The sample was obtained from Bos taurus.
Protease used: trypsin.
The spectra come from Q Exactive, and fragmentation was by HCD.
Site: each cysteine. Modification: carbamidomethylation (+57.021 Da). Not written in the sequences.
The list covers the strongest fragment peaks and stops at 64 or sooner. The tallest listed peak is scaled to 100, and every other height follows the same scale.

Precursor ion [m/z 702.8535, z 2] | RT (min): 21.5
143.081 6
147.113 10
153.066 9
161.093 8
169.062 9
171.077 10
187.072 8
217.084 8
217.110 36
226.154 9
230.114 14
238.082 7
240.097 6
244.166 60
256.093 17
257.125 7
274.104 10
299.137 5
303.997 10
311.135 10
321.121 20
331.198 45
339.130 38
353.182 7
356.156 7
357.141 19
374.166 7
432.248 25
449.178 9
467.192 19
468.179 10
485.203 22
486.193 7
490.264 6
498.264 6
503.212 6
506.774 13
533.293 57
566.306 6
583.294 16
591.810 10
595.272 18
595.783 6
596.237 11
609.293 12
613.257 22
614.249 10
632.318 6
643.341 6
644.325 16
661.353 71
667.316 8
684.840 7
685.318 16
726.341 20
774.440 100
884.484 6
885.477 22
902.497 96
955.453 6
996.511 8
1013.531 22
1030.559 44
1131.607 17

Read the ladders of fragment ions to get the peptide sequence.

Charge 2+ and m/z 702.8535 put the neutral mass of the precursor at 1403.692 Da.

Here is the y series, read from the C-terminus and starting from water plus a proton (19.018):
y1 147.113: +128.095 = K
y2 244.166: +97.053 = P
y3 331.198: +87.032 = S
y4 432.248: +101.050 = T
y5 533.293: +101.045 = T
y6 661.353: +128.060 = Q
y7 774.440: +113.087 = L/I
y8 902.497: +128.057 = Q
y9 1030.559: +128.062 = Q
y10 1131.607: +101.048 = T
The last y ion falls 273.09 short of MH+, which corresponds to a gap that may be S + W (this step gives no order)

In the b series, reading runs from the N-terminus and begins at a proton (1.007):
b? 187.072: +186.065 = a gap that may be W, or A + D, or E + G (this step gives no order)
b? 274.104: +87.032 = S
b? 503.212: +229.108 = a gap that may be Q + T (this step gives no order)

These singly charged ions give only part of the sequence: <186.065>STQQLQTTSPK. Any L could be I.

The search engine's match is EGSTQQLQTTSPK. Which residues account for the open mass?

186.065 Da is EG, whose residues add up to 186.064.
Calculated mass 1403.689 Da; observed 1403.692 Da.

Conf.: firm, 99%
Peaks accounted for: [(147.113, "y1+"), (169.062, "b2-H2O+"), (187.072, "b2+"), (226.154, "y2-H2O+"), (230.114, "internal TQ"), (244.166, "y2+"), (256.093, "b3-H2O+"), (257.125, "internal QQ"), (274.104, "b3+"), (331.198, "y3+"), (357.141, "b4-H2O+"), (374.166, "internal GSTQ"), (432.248, "y4+"), (485.203, "b5-H2O+"), (503.212, "b5+"), (506.774, "y9-H2O++"), (533.293, "y5+"), (566.306, "y10++"), (613.257, "b6-H2O+"), (614.249, "b6-NH3+"), (643.341, "y6-H2O+"), (644.325, "y6-NH3+"), (661.353, "y6+"), (726.341, "b7-H2O+"), (774.440, "y7+"), (884.484, "y8-H2O+"), (885.477, "y8-NH3+"), (902.497, "y8+"), (955.453, "b9-H2O+"), (1013.531, "y9-NH3+"), (1030.559, "y9+"), (1131.607, "y10+")]